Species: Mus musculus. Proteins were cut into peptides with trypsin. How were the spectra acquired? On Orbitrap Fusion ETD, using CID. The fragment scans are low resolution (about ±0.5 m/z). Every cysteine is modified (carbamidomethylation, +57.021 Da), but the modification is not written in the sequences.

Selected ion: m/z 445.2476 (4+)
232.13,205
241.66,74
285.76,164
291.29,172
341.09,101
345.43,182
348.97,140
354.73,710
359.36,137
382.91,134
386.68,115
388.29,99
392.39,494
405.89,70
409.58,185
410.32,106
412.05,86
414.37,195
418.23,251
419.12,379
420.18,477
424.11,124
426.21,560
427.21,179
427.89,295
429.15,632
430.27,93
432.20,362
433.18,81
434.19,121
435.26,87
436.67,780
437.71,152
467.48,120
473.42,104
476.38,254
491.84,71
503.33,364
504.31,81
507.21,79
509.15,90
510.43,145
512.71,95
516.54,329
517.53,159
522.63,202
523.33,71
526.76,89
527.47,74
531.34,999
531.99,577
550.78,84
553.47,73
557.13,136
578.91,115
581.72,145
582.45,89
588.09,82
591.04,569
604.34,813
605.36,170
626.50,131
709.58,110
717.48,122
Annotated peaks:
y2 232.13
b11^3 392.39
b3 or b8^2 414.37
b12^3 426.21
y8^2 427.89
y4 432.20
y4 M+1 433.18
y9^2 476.38
y5 503.33
y5 M+1 504.31
b15^3 516.54
y10^2 526.76
b4 527.47
b10^2 531.34
y11-H2O^2 553.47
b11^2 588.09
y12^2 591.04
y6 604.34
y6 M+1 605.36
y13^2 626.50
b14^2 709.58
y7 717.48
Sequences that fit:
1. KREIAGATPHITAAEGR (0.99)
Mods: none; Monoisotopic mass: 1776.9595 Da; Share of listed intensity explained: 45%; From protein: MICOS complex subunit Mic60 (Immt, Q8CAQ8); Measured neutral mass: 1776.961 Da